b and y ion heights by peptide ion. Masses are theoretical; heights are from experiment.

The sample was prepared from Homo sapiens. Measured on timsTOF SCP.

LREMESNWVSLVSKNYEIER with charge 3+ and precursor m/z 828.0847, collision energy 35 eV
399.235/507 "b_3"
417.246/369 "y_3"
476.248/999 "y_7 2+"
519.764/666 "y_8 2+"
523.740/796 "b_8 2+"
530.276/449 "b_4"
546.288/340 "y_4"
569.299/355 "y_9 2+"
573.274/565 "b_9 2+"
616.790/492 "b_10 2+"
625.841/666 "y_10 2+"
659.318/333 "b_5"
669.357/898 "y_11 2+"
673.332/65 "b_11 2+"
709.352/384 "y_5"
718.891/514 "y_12 2+"
746.350/319 "b_6"
811.930/384 "y_13 2+"
823.394/348 "y_6"
830.430/528 "b_14 2+"
860.393/550 "b_7"
887.451/565 "b_15 2+"
951.489/297 "y_7"
968.983/333 "b_16 2+"
1038.521/246 "y_8"
1046.472/152 "b_8"
1137.590/348 "y_9"
1145.541/65 "b_9"
1232.573/72 "b_10"
1250.674/152 "y_10"
1337.706/268 "y_11"

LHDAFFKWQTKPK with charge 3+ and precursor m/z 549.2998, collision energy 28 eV
244.166/295 "y_2"
251.150/387 "b_2"
366.177/549 "b_3"
366.179/760 "b_6 2+"
372.261/415 "y_3"
394.227/591 "y_6 2+"
437.214/387 "b_4"
458.274/492 "y_7 2+"
473.308/373 "y_4"
523.266/204 "b_8 2+"
584.283/471 "b_5"
601.367/436 "y_5"
640.861/612 "y_10 2+"
698.375/999 "y_11 2+"
731.351/408 "b_6"
766.904/471 "y_12 2+"
787.446/408 "y_6"
915.541/352 "y_7"

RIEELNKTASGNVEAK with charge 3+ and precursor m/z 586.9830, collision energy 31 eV
347.193/269 "y_3"
399.235/544 "b_3"
446.261/269 "y_4"
492.777/250 "b_8 2+"
502.772/525 "y_10 2+"
528.278/448 "b_4"
528.296/480 "b_9 2+"
559.794/282 "y_11 2+"
600.323/256 "b_11 2+"
616.336/391 "y_12 2+"
617.325/359 "y_6"
641.362/301 "b_5"
657.344/359 "b_12 2+"
704.357/999 "y_7"
745.378/314 "y_14 2+"
755.405/237 "b_6"
771.400/250 "b_14 2+"
775.394/224 "y_8"
806.918/442 "b_15 2+"
876.442/237 "y_9"
883.500/506 "b_7"

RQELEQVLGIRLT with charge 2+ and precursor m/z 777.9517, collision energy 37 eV
285.167/851 "b_2"
389.251/526 "y_3"
414.210/864 "b_3"
502.335/716 "y_4"
527.294/999 "b_4"
559.356/283 "y_5"
656.336/500 "b_5"
672.440/756 "y_6"
784.395/716 "b_6"
883.463/594 "b_7"
899.567/567 "y_8"

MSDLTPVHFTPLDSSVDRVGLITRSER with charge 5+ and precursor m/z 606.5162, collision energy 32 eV
274.151/709 "y_4 2+"
334.107/848 "b_3"
381.217/743 "y_6 2+"
441.213/651 "b_8 2+"
548.238/859 "b_5"
593.854/918 "y_10 2+"
648.342/372 "y_5"
651.368/953 "y_11 2+"
744.418/674 "y_13 2+"
771.369/999 "b_14 2+"
787.934/569 "y_14 2+"
845.448/953 "y_15 2+"
901.990/105 "y_16 2+"
950.516/314 "y_17 2+"
1028.487/256 "b_9"

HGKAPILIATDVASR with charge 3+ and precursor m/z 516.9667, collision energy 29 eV
302.682/666 "b_6 2+"
323.183/999 "b_3"
333.188/516 "y_3"
359.224/999 "b_7 2+"
394.220/588 "b_4"
415.766/333 "b_8 2+"
432.257/344 "y_4"
451.285/522 "b_9 2+"
473.272/405 "y_9 2+"
491.272/172 "b_5"
529.814/283 "y_10 2+"
547.283/616 "y_5"
559.322/461 "b_11 2+"
604.357/705 "b_6"
613.859/549 "y_12 2+"
648.331/511 "y_6"
717.441/278 "b_7"
719.368/594 "y_7"
830.525/105 "b_8"
832.452/194 "y_8"
945.536/294 "y_9"

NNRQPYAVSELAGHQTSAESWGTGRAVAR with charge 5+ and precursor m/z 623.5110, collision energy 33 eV
229.093/530 "b_2"
246.156/438 "y_2"
305.656/592 "b_5 2+"
315.196/415 "y_6 2+"
345.224/999 "y_3"
385.194/991 "b_3"
416.262/492 "y_4"
422.707/407 "b_7 2+"
487.270/584 "y_9 2+"
513.253/722 "b_4"
530.786/392 "y_10 2+"
595.307/392 "y_11 2+"
629.384/77 "y_6"
630.826/407 "y_12 2+"
674.342/484 "y_13 2+"
724.866/546 "y_14 2+"
773.369/177 "b_6"
788.895/599 "y_15 2+"
844.406/983 "b_7"
857.424/592 "y_16 2+"
885.935/669 "y_17 2+"
921.454/507 "y_18 2+"
943.474/292 "b_8"
977.996/530 "y_19 2+"
1030.506/146 "b_9"
1086.033/392 "y_21 2+"
1159.549/353 "b_10"